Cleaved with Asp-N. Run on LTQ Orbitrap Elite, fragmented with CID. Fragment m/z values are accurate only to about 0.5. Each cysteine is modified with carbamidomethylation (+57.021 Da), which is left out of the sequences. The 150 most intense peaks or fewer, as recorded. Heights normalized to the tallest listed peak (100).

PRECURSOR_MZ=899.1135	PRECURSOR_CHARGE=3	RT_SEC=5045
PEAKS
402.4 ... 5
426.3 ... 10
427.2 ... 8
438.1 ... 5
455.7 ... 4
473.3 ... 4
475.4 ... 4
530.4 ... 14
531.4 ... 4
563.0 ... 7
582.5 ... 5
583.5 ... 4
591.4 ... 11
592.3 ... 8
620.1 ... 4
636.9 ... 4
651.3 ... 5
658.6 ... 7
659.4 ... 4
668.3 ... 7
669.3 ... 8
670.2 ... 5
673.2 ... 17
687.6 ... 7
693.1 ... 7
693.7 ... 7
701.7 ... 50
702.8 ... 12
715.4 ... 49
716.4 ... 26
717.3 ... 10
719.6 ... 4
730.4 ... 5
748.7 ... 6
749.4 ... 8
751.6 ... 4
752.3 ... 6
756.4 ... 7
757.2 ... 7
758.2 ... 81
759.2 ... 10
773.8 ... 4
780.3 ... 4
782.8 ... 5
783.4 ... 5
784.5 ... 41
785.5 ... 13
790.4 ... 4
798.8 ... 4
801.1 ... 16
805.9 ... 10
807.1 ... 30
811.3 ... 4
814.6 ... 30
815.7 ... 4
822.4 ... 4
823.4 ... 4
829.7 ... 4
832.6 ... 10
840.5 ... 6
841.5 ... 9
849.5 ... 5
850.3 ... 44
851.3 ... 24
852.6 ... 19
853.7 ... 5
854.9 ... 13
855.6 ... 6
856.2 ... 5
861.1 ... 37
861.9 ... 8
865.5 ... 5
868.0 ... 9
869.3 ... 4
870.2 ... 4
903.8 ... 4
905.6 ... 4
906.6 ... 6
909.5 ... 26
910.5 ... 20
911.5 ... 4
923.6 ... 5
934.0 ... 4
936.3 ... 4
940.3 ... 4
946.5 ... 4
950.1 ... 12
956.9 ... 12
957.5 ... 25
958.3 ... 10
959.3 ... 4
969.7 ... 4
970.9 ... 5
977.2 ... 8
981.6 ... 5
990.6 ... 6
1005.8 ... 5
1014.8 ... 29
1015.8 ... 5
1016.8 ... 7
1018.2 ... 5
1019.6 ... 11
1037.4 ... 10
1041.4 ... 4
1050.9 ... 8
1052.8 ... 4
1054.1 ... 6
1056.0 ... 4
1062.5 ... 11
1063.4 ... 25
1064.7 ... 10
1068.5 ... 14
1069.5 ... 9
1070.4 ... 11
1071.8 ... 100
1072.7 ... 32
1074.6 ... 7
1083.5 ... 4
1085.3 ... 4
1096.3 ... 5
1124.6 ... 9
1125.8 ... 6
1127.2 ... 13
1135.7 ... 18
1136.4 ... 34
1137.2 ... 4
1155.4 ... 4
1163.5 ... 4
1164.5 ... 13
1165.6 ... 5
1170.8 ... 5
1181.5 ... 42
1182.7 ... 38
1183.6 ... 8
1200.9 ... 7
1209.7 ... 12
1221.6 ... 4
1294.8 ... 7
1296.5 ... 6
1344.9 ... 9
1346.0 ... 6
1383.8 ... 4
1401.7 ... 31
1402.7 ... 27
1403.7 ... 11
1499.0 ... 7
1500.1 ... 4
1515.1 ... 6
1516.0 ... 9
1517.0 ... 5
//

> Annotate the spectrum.
426.3 (b3); 473.3 (y4); 530.4 (y5); 531.4 (y5 13C); 591.4 (y12²⁺ or b10²⁺); 668.3 (b5); 673.2 (y13²⁺); 701.7 (y14²⁺); 715.4 (y7); 716.4 (y7 13C); 758.2 (y15²⁺ or b13²⁺); 783.4 (b6); 814.6 (y16²⁺); 850.3 (y17²⁺); 861.1 (y24³⁺); 909.5 (y9); 956.9 (y19²⁺); 1014.8 (y20²⁺); 1019.6 (b19²⁺ or y10-H2O); 1037.4 (y10); 1068.5 (b9); 1069.5 (b9 13C); 1071.8 (y21²⁺); 1124.6 (y11); 1125.8 (y11 13C); 1135.7 (y22²⁺); 1164.5 (b10-NH3 or y12-NH3); 1181.5 (y12 or b10); 1294.8 (b11); 1344.9 (y13); 1346.0 (y13 13C); 1401.7 (y14); 1402.7 (y14 13C)

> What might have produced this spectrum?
{"DYFKNDTLAIIGYGSQGHGQGLNAR": "99%"}

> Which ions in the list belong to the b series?
b3, b5, b6, b9 and b11.

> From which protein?
Probable ketol-acid reductoisomerase, mitochondrial (ilv5, P78827), residues 80 to 104.